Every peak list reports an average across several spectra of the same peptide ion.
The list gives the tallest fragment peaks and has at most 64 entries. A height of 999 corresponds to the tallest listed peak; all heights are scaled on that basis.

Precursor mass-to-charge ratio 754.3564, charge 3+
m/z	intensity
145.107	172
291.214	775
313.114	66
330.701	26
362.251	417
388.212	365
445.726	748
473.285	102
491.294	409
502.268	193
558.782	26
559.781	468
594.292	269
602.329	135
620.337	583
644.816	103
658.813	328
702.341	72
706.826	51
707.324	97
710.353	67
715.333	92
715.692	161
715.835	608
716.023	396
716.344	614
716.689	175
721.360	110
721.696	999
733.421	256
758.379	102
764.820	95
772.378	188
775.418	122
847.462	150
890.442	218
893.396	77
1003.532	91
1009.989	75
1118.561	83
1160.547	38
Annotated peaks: 145.107: cleaved tag | 291.214: y(1) | 330.701: b(3)++ | 362.251: y(2) | 388.212: b(4)++ | 445.726: b(5)++ | 473.285: y(3)-H2O | 491.294: y(3) | 502.268: b(6)++ | 559.781: b(7)++ | 594.292: b(8)-H3PO4++ | 602.329: y(4)-H2O | 620.337: y(4) | 658.813: b(9)-H3PO4++ | 715.835: b(10)-H3PO4++ | 716.344: b(10)-H3PO4++ 13C | 721.696: p-H3PO4+++ | 733.421: y(5) | 764.820: b(10)++ | 772.378: b(11)-H3PO4++ | 775.418: b(4) | 847.462: y(6) | 890.442: b(5) | 1003.532: b(6) | 1118.561: b(7) | 1160.547: y(9)-H3PO4
Top candidate: [+144.1021]-NK[+144.1021]EDDLDS[+79.9663]ENLEEAK[+144.1021], probability 99%
PTMs: an iTRAQ 4-plex tag on the N-terminus, an iTRAQ 4-plex tag on K2, phosphorylation on S8 and an iTRAQ 4-plex tag on K15; Elemental formula: C82[13C]9H150N22[15N]3O39P; Matched intensity: 84%; Stretches of unproven order: N1-E3, S8-E9

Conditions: Sample source (organism): Plasmodium falciparum. Peptides were fragmented with HCD.